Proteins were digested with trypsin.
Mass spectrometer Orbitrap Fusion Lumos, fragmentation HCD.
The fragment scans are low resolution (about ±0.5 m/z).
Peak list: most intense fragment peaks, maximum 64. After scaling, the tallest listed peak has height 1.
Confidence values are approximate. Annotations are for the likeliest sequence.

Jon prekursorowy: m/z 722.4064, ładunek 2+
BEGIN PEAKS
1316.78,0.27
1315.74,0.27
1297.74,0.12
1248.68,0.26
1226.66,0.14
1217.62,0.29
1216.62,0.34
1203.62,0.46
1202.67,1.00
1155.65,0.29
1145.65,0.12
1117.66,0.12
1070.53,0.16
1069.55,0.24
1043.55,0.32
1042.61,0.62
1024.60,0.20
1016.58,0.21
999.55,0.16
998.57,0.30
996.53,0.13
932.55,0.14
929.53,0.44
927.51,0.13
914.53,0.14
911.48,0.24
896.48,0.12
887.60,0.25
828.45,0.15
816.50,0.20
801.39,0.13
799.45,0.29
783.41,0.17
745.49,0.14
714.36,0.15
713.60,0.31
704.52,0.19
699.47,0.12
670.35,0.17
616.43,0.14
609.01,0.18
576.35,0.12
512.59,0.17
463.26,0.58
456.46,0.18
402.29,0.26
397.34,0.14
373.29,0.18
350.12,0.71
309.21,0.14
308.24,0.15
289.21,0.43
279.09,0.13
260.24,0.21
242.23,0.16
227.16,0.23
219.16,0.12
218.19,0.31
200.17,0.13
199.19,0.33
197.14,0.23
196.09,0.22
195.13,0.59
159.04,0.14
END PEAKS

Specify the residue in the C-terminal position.
K (lysine).

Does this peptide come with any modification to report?
No reportable modification.

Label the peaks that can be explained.
218.19: y2
242.23: b2
289.21: y3
373.29: y7++
402.29: y4
616.43: y6
699.47: b7
713.60: precursor-H2O++
745.49: y7
799.45: y8-NH3
816.50: y8
828.45: b8
887.60: y9
911.48: b9-H2O
929.53: b9
998.57: y10-H2O
1016.58: y10
1024.60: b10-H2O
1042.61: b10
1043.55: b10 isotope
1145.65: y11
1155.65: b11
1202.67: y12
1203.62: y12 isotope
1226.66: b12
1297.74: b13
1315.74: y13
1316.78: y13 isotope

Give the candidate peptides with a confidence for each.
KIGEEAAETIIAAK - 0.99

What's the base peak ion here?
That's y12 at m/z 1202.67, in other words the last 12 residues (GEEAAETIIAAK), charge 1+.

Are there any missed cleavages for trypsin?
1; cleavage was missed after K1.

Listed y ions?
y2, y3, y4, y6, y7, y8, y9, y10, y11, y12 and y13.

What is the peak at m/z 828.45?
The peak at m/z 828.45 is the ion b8, which here means the first 8 residues (KIGEEAAE), charge 1+.